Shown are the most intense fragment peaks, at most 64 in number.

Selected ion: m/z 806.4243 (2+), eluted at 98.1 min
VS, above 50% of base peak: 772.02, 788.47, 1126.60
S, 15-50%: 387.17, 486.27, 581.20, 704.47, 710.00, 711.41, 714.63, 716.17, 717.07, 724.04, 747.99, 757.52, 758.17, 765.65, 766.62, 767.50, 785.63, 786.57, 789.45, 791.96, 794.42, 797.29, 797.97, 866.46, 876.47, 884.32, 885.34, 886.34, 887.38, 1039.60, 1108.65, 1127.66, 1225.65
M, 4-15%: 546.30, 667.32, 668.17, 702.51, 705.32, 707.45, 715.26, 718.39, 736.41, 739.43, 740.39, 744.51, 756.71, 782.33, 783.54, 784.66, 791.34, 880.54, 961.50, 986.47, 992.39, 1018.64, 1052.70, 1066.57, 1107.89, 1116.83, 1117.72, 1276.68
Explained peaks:
- 546.30: y_5
- 789.45: y_7 +DK
- 876.47: y_8 +S
- 1039.60: y_9 +Y
- 1126.60: y_10 +S
- 1225.65: y_11 +V
- 387.17: b_3 +C[Carbamidomethyl]LL
- 486.27: b_4 +V
- 736.41: b_6 +SY
- 1066.57: b_9 +SDK
- 1276.68: b_11 +PL
- 724.04: b_13++ +GL
- 718.39: b_6-H2O
- 797.29: p-H2O++
- 1127.66: y_10 iso1
Putative IDs:
- C[Carbamidomethyl]LLVSYSDKPLGLF (99%)
Modifications: carbamidomethylation on C1
Bonds covered: 8 of 13
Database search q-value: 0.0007
Protein: Aldehyde dehydrogenase B (aldB, P37685)
Location: 499-512
Organism: Escherichia coli
Neutral mass: 1610.834 Da
Order not shown by the fragments: C1-L3, D8-K9, P10-L11, G12-L13

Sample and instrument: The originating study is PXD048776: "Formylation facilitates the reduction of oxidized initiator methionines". The sample comes from Escherichia coli. Cleaved with trypsin. The fragments were produced by CID. Fragment masses are of low resolution, good to about 0.5 m/z.